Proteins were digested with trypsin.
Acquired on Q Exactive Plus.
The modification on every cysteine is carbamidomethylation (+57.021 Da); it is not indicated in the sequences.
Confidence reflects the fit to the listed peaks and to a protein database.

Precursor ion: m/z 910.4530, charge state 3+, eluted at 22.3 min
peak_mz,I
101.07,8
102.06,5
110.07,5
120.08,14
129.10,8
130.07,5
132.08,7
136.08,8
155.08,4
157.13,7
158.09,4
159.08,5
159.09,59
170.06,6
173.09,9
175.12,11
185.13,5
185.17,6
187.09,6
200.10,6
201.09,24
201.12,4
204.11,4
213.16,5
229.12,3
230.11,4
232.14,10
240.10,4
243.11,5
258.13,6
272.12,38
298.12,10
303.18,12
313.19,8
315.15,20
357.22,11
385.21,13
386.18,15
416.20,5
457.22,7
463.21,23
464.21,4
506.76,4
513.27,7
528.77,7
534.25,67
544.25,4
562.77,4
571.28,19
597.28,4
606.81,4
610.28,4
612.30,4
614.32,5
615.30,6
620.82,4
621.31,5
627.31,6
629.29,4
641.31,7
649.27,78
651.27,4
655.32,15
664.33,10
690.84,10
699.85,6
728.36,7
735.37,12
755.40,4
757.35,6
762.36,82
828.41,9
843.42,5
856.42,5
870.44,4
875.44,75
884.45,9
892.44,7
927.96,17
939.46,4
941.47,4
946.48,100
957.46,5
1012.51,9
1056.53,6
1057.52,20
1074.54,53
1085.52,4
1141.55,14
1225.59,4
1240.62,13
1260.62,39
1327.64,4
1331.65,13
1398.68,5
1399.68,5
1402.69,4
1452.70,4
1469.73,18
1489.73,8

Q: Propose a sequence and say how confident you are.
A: AEAIQNKEQEVSAAWQALLDACAGR - confident, 99%

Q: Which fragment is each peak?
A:
  101.07 immonium Q
  102.06 immonium E
  157.13 AI-CO internal
  158.09 y1-NH3
  159.08 SA internal
  159.09 immonium W
  173.09 a2
  175.12 y1
  185.13 AI internal
  200.10 QA internal
  201.09 b2
  201.12 EV-CO internal
  229.12 EV internal
  230.11 SAA internal
  232.14 y2
  243.11 QN internal
  272.12 b3
  303.18 y3
  313.19 AIQ internal
  315.15 WQ internal
  357.22 a4
  385.21 b4
  386.18 AWQ internal
  416.20 SAAW internal
  457.22 AAWQ internal
  463.21 y4
  506.76 b9^2+
  513.27 b5
  528.77 y10-H2O^2+
  534.25 y5
  562.77 b10-NH3^2+
  571.28 b10^2+
  610.28 b6-NH3
  612.30 b11-NH3^2+
  620.82 b11^2+
  621.31 b11^2+ 13C
  627.31 b6
  649.27 y6
  655.32 b12-H2O^2+
  664.33 b12^2+
  690.84 b13-H2O^2+
  699.85 b13^2+
  735.37 b14^2+
  755.40 b7
  762.36 y7
  828.41 b15^2+
  875.44 y8
  884.45 b8
  892.44 b16^2+
  927.96 b17^2+
  946.48 y9
  1012.51 b9
  1056.53 y10-H2O
  1057.52 y10-NH3
  1074.54 y10
  1141.55 b10
  1240.62 b11
  1260.62 y11
  1327.64 b12
  1331.65 y12
  1398.68 b13
  1399.68 b13 13C
  1402.69 y13
  1452.70 b14-NH3
  1469.73 b14
  1489.73 y14

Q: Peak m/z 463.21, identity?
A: Assignment for m/z 463.21: y4, i.e. the last 4 residues (CAGR), charge 1+.